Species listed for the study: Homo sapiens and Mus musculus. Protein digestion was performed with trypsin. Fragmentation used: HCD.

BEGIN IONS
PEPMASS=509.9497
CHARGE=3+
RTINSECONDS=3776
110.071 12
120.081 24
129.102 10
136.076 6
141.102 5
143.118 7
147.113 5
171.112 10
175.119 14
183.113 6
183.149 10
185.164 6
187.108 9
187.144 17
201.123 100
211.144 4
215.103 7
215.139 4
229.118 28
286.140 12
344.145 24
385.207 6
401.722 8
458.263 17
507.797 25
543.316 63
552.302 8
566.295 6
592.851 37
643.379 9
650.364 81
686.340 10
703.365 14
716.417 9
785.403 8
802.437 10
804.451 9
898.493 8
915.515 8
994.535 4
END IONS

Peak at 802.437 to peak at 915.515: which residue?
The gap comes to 113.078. The residue that fits is leucine or isoleucine (L/I), residue mass 113.084.

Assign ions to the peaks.
ion	m/z
y1 +R	175.119
y6	703.365
y7 +V	802.437
y7^2	401.722
y8 +L	915.515
y8^2	458.263
y9^2 +V	507.797
y10^2 +A	543.316
y11^2 +V	592.851
y12^2 +D	650.364
b2 +DL	229.118
b3 +D	344.145
y6-NH3	686.340
y7-NH3	785.403
y8-NH3	898.493
a2	201.123
internal VA-CO	143.118
internal VA	171.112
internal DV-CO	187.108
internal DV	215.103
internal DVA	286.140
internal DVAV	385.207

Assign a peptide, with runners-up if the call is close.
DLDVAVLVGSMPRR
Chance of being right: 0.99

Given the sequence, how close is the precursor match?
The theoretical value, m/z 509.9486, yields a relative error of +2.2 ppm.